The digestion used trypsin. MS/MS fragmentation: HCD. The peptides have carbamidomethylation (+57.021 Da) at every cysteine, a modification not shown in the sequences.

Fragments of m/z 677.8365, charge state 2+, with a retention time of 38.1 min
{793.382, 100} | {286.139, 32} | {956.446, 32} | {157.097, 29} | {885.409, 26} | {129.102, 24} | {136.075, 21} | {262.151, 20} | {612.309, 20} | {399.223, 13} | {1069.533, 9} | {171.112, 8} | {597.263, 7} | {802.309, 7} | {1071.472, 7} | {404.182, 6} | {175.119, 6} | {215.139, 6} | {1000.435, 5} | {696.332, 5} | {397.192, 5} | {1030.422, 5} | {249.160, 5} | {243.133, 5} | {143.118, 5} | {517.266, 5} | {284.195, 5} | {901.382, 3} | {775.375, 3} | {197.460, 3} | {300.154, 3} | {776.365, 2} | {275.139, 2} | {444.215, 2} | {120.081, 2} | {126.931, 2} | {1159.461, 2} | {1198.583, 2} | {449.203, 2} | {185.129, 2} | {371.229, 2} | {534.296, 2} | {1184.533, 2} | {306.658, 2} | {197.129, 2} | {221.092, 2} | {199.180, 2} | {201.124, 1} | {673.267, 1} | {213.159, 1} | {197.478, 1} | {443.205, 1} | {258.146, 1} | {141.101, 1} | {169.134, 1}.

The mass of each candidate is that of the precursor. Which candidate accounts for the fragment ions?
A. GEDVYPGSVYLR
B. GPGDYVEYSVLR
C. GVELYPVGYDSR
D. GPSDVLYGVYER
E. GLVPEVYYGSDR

Candidate C. Matches (b and y ions) = 1 for A, 1 for B, 12 for C, 1 for D and 3 for E.

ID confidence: 99%
Fragment ions: 175.12 y1, 262.15 y2, 597.26 y5, 696.33 y6, 793.38 y7, 397.19 y7++, 956.45 y8, 1069.53 y9, 1198.58 y10, 157.10 b2, 286.14 b3, 399.22 b4, 775.38 y7-H2O, 129.10 a2, 258.15 a3, 371.23 a4, 169.13 internal PV-CO, 197.13 internal PV, 215.14 internal EL-CO, 221.09 internal GY, 243.13 internal EL, 136.08 imm(Y)